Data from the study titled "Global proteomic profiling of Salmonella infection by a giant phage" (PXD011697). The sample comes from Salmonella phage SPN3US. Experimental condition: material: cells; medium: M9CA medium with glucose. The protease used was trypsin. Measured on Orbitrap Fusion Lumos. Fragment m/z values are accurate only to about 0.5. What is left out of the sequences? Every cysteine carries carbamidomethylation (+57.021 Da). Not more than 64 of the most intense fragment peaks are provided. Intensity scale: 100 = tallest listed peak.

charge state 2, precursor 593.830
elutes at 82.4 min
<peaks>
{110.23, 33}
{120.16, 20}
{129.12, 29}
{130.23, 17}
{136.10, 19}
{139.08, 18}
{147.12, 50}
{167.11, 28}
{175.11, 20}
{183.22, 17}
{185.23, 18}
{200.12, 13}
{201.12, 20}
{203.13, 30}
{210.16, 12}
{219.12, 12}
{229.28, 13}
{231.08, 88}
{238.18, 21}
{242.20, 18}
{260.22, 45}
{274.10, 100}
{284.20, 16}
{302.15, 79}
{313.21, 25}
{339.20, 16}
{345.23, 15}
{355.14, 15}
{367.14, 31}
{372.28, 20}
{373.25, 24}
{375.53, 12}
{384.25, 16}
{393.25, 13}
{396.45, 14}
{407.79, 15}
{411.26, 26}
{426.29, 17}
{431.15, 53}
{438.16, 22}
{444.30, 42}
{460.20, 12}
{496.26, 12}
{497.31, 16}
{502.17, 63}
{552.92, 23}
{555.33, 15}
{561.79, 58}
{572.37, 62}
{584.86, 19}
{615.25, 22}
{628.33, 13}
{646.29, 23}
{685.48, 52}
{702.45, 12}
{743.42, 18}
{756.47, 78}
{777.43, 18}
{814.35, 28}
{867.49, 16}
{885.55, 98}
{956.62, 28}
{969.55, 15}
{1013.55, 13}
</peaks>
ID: (+26)-M(ox)GAEAIQALLK (prob. 0.90)
PTMs: an acetaldehyde adduct on the N-terminus and oxidation on M1
Backbone bonds with an ion: 10 of 10
Peak identities: 274.10 -> a3; 885.55 -> y8; 231.08 -> b2; 302.15 -> b3; 756.47 -> y7; 502.17 -> b5; 572.37 -> y5; 431.15 -> b4; 685.48 -> y6; 147.12 -> y1; 260.22 -> y2; 444.30 -> y4; 203.13 -> a2; 129.12 -> y1-H2O; 956.62 -> y9; 814.35 -> b8; 373.25 -> y3; 615.25 -> b6; 584.86 -> p-H2O^2+; 743.42 -> b7; 242.20 -> y2-H2O; 426.29 -> y4-H2O; 867.49 -> y8-H2O; 555.33 -> y5-NH3; 1013.55 -> y10